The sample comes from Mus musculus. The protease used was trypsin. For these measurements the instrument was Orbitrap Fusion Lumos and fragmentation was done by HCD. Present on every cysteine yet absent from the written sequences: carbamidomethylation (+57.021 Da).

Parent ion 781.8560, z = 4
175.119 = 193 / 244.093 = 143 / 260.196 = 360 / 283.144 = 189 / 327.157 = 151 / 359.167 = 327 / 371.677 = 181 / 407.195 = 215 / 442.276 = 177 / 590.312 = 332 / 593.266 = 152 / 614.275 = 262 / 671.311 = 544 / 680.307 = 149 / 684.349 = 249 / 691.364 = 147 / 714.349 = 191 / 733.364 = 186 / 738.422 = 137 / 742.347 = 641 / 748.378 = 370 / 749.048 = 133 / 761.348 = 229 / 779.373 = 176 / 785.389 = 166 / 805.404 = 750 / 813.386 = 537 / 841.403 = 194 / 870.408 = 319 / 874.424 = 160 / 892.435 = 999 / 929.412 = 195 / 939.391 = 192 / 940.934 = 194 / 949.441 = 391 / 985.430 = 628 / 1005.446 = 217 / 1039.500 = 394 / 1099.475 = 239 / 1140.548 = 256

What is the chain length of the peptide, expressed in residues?
The peptide has 30 residues.

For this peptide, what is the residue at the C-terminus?
The residue is lysine (K).

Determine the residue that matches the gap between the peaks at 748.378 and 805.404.
Between the peaks lies a gap of 57.026, matching glycine (G), for which the residue mass is 57.021.

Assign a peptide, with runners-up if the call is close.
DSRPSQAAGDNQGDEAKEQTFSGGTSQDIK
Conf.: 99%

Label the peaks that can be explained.
y2 +IK: 260.196
y5 +SQD: 590.312
y6 +T: 691.364
y7 +G: 748.378
y8 +G: 805.404
y9 +S: 892.435
y10 +F: 1039.500
y11 +T: 1140.548
y18(2+): 949.441
b3 +DSR: 359.167
b6 +PSQ: 671.311
b7 +A: 742.347
b7(2+): 371.677
b8 +A: 813.386
b8(2+): 407.195
b9 +G: 870.408
b10 +D: 985.430
b11 +N: 1099.475
b12(2+) +Q: 614.275
y9-18: 874.424
y18-17(2+): 940.934
b6-18(2+): 327.157
a7: 714.349
a8: 785.389
int(QD): 244.093

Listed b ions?
b3, b6, b7, b8, b9, b10, b11 and b12.

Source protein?
Thyroid hormone receptor-associated protein 3 (Thrap3, Q569Z6), residues 186 to 215.

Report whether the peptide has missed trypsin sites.
1 found, after K17.